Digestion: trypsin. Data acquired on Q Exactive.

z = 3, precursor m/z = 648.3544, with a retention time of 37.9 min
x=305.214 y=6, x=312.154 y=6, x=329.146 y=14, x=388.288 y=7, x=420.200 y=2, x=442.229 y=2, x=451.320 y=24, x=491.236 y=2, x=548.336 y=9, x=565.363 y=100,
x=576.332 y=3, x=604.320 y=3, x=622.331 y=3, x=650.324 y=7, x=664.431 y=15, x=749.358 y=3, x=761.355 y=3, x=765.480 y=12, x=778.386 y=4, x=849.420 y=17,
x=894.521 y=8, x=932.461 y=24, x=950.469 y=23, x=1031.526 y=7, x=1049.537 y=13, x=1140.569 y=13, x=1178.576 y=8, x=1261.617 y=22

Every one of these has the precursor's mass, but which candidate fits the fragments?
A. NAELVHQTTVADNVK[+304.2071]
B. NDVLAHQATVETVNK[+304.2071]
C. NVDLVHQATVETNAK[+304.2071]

Option B: NDVLAHQATVETVNK[+304.2071].

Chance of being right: 0.99
Peak annotations: 565.363 [y2], 932.461 [b9-H2O], 451.320 [y1], 950.469 [b9], 1261.617 [b12-H2O], 849.420 [b8], 664.431 [y3], 329.146 [b3], 1049.537 [b10], 765.480 [y4], 548.336 [y2-NH3], 894.521 [y5], 1178.576 [b11], 1031.526 [b10-H2O], 650.324 [b6], 305.214 [whole tag], 778.386 [b7], 761.355 [b7-NH3], 622.331 [a6], 442.229 [b4]